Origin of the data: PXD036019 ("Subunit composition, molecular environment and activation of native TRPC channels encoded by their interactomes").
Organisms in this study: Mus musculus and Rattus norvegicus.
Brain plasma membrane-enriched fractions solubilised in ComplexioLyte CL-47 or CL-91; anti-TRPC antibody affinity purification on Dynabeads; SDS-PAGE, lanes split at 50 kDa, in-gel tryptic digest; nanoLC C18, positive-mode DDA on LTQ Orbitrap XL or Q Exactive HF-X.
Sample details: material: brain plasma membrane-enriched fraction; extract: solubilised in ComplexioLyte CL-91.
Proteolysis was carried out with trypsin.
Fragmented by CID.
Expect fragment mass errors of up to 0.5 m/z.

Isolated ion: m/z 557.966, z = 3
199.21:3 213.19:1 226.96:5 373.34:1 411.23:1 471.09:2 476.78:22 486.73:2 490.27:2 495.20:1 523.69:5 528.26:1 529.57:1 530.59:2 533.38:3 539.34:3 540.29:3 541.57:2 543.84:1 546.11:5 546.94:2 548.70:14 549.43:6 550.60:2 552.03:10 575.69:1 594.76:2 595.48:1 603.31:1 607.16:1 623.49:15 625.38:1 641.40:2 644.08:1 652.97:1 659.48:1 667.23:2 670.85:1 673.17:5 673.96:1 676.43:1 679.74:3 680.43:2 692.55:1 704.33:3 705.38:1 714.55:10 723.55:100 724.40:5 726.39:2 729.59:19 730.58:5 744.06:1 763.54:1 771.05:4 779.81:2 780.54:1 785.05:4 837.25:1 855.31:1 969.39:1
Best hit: ENSRDAALGLGPKSQK isolated at M+1 - 0.50
Neutral mass: 1670.876 Da (M+1 peak)
Ions assigned:
226.96	b2-NH3
476.78	y14^3+
490.27	y4
673.17	b6
714.55	y14^2+